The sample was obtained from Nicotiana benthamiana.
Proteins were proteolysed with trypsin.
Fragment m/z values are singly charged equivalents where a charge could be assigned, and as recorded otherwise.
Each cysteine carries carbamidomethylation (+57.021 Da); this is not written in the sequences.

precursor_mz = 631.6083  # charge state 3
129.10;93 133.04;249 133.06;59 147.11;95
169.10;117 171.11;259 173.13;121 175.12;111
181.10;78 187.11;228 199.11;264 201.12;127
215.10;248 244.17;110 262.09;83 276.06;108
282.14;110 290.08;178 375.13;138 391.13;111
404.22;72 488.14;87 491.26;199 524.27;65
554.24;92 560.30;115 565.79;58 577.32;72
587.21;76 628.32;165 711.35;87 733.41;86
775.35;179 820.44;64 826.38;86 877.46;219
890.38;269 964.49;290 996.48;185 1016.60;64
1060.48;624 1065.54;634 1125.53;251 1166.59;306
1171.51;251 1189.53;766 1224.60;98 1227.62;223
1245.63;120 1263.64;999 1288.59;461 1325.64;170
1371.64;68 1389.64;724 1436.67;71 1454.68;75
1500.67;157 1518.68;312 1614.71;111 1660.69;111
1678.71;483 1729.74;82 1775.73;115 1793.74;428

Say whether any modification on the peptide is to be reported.
Yes - oxidation on M11.

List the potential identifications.
  VDCETVEGLDM(ox)HSQTR (firm)

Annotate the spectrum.
imm. C(cam) at 133.04, int GL at 171.11, int TV-CO at 173.13, y1 at 175.12, a2 at 187.11, int TV at 201.12, b2 at 215.10, int CE-CO at 262.09, int DC at 276.06, int CE at 290.08, b3 at 375.13, int CET at 391.13, y3 at 404.22, y4 at 491.26, b5-H2O at 587.21, y5 at 628.32, y6-CH4SO at 711.35, y6 at 775.35, y7-CH4SO at 826.38, y7 at 890.38, y9-CH4SO at 996.48, y9 at 1060.48, y10-CH4SO at 1125.53, y10-H2O at 1171.51, y10 at 1189.53, y11-CH4SO at 1224.60, y11 at 1288.59, y12-CH4SO at 1325.64, y12-H2O at 1371.64, y12 at 1389.64, y13-CH4SO at 1454.68, y13-H2O at 1500.67, y13 at 1518.68, y14-CH4SO at 1614.71, y14-H2O at 1660.69, y14 at 1678.71, y15-CH4SO at 1729.74, y15-H2O at 1775.73, y15 at 1793.74

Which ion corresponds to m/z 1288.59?
The m/z 1288.59 peak is y11, meaning the last 11 residues (VEGLDMHSQTR), charge 1+.